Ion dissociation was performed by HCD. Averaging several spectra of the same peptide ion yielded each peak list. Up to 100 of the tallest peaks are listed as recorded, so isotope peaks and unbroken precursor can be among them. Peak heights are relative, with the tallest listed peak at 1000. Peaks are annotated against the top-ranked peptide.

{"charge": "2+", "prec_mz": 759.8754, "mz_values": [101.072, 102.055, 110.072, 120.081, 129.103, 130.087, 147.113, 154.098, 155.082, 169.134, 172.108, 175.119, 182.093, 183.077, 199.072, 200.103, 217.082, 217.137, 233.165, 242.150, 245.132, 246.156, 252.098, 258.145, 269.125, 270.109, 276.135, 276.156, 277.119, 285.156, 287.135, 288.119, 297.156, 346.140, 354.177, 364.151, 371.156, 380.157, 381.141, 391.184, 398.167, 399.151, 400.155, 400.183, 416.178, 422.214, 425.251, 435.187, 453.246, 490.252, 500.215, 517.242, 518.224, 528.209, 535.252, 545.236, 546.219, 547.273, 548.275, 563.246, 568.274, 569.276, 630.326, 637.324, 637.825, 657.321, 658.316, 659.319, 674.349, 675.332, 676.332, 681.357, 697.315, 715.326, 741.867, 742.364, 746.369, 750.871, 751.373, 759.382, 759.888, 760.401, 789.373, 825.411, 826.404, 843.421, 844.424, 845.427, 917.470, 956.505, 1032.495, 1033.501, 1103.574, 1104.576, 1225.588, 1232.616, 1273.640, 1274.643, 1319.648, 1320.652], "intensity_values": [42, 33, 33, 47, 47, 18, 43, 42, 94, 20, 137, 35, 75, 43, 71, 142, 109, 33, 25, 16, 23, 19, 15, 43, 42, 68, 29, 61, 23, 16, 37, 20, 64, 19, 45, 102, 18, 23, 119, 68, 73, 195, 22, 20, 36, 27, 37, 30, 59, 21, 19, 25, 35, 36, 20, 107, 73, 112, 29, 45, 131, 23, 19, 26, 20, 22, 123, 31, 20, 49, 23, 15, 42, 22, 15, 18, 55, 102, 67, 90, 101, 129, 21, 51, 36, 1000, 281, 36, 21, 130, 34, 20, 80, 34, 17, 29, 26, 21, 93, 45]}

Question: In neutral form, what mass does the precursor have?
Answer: It comes to 1517.736 Da, via (m/z − 1.00728) × 2.

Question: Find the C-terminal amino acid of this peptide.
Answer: The residue is lysine (K).

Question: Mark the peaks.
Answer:
147.113  y1
276.156  y2
391.184  y3
490.252  y4
547.273  y5
675.332  y6
746.369  y7
843.421  y8
422.214  y8(2+)
956.505  y9
1103.574  y10
1232.616  y11
1319.648  y12
200.103  b2
287.135  b3
416.178  b4
563.246  b5
129.103  y1-H2O
130.087  y1-NH3
258.145  y2-H2O
657.321  y6-H2O
825.411  y8-H2O
182.093  b2-H2O
183.077  b2-NH3
269.125  b3-H2O
270.109  b3-NH3
398.167  b4-H2O
399.151  b4-NH3
545.236  b5-H2O
546.219  b5-NH3
658.316  b6-H2O
1225.588  b12-H2O
101.072  a1
172.108  a2
535.252  a5
750.871  p-H2O(2+)
199.072  int. SE-H2O
217.082  int. SE
277.119  int. EF
285.156  int. QGV
288.119  int. ASE
297.156  int. PAQ
346.140  int. SEF-H2O
354.177  int. PAQG
364.151  int. SEF
400.183  int. QGVD
435.187  int. ASEF
453.246  int. PAQGV
568.274  int. PAQGVD
102.055  imm(E)
120.081  imm(F)
400.155  b4-NH3 M+1
548.275  y5 M+1
569.276  int. PAQGVD M+1
659.319  b6-H2O M+1
676.332  y6 M+1
751.373  p-H2O(2+) M+1
826.404  y8-H2O M+1
844.424  y8 M+1
845.427  y8 M+2
1104.576  y10 M+1
1320.652  y12 M+1

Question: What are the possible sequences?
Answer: QASEFIPAQGVDEK [99%]

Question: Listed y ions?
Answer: y1, y2, y3, y4, y5, y6, y7, y8, y9, y10, y11 and y12.